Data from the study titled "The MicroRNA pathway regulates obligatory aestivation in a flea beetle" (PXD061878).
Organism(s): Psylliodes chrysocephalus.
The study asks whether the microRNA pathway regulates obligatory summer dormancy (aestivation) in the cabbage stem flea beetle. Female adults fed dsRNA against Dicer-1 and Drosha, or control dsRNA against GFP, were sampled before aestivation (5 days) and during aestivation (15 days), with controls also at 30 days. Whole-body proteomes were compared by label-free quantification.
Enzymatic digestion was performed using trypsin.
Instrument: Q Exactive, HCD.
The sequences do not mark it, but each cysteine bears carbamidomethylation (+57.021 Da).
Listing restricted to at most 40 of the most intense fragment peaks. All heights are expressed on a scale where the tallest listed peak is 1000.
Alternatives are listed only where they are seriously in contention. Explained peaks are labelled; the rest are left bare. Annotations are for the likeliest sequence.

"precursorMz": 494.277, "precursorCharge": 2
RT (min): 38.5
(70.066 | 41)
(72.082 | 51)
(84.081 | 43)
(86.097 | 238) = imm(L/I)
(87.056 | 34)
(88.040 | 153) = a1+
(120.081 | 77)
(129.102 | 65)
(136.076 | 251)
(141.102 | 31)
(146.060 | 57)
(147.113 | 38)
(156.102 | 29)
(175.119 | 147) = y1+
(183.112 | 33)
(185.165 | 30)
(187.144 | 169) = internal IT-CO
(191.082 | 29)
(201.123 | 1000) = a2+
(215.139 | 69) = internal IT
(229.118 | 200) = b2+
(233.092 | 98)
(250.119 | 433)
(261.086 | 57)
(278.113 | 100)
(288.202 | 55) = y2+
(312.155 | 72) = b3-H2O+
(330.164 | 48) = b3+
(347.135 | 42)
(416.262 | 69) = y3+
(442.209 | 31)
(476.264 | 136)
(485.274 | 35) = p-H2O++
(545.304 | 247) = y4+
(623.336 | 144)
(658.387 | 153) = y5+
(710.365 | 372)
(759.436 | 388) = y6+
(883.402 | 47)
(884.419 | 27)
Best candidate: DITLEQIR (prob. 99%)
Theoretical neutral mass: 986.5397 Da
Share of listed intensity explained: 57%
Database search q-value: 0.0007
Protein: AAA+ ATPase domain-containing protein (PSYICH_LOCUS5136, A0A9P0CT69)
Residues: 211-218
Residues whose order the peaks leave open: D1-I2